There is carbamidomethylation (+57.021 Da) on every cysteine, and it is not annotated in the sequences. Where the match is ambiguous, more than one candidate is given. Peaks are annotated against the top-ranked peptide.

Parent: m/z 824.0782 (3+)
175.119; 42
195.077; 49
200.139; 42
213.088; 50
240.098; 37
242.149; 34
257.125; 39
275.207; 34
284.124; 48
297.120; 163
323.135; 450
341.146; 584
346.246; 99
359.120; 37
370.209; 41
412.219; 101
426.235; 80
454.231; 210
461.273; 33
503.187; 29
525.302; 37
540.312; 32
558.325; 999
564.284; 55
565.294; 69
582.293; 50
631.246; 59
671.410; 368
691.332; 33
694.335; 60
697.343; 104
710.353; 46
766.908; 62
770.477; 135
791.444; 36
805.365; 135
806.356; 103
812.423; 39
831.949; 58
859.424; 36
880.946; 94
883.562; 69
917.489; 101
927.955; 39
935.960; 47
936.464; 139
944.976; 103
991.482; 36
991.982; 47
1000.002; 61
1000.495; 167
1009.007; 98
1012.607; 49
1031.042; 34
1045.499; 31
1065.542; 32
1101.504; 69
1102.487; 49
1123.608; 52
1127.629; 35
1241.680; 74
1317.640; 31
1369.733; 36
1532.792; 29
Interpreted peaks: 195.08 (b2-H2O+) | 200.14 (AK internal) | 213.09 (b2+) | 242.15 (QL internal) | 257.13 (QQ internal) | 275.21 (y2+) | 284.12 (PDA internal) | 323.14 (b3-H2O+) | 341.15 (b3+) | 346.25 (y3+) | 359.12 (NDE internal) | 370.21 (QLQ internal) | 412.22 (PDAK internal) | 426.24 (a4+) | 454.23 (b4+) | 461.27 (y4+) | 540.31 (y5-H2O+) | 558.33 (y5+) | 564.28 (b5-H2O+) | 582.29 (b5+) | 671.41 (y6+) | 710.35 (b6+) | 766.91 (y13++) | 770.48 (y7+) | 880.95 (y15++) | 883.56 (y8+) | 936.46 (y16-NH3++) | 944.98 (y16++) | 1000.00 (y17-H2O++) | 1000.50 (y17-NH3++) | 1009.01 (y17++) | 1012.61 (y9+) | 1065.54 (y18++) | 1101.50 (b9+) | 1127.63 (y10+) | 1241.68 (y11+) | 1369.73 (y12+) | 1532.79 (y13+)
Likeliest peptide: [Gln->pyro-Glu]-QTQLQQNNYQNDELVIPDAKK
Certainty: confident
PTMs: cyclisation to pyroglutamate on the N-terminus
Molecular formula: C106H168N30O38
Monoisotopic mass: 2469.2136 Da
Share of listed intensity explained: 76%
Protein's organism: Saccharomyces cerevisiae
Order not fixed by the main ion series: Q1-T2

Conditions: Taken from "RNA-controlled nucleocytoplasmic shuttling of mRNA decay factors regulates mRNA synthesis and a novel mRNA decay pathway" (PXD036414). The sample comes from Saccharomyces cerevisiae. Conditions of this sample: treatment: anti-FLAG pull-down (bait Xrn1-FLAG); extract: SDS-PAGE in-gel tryptic digest. Peptides were generated by digestion with trypsin. Instrument = Q Exactive; fragmentation = HCD.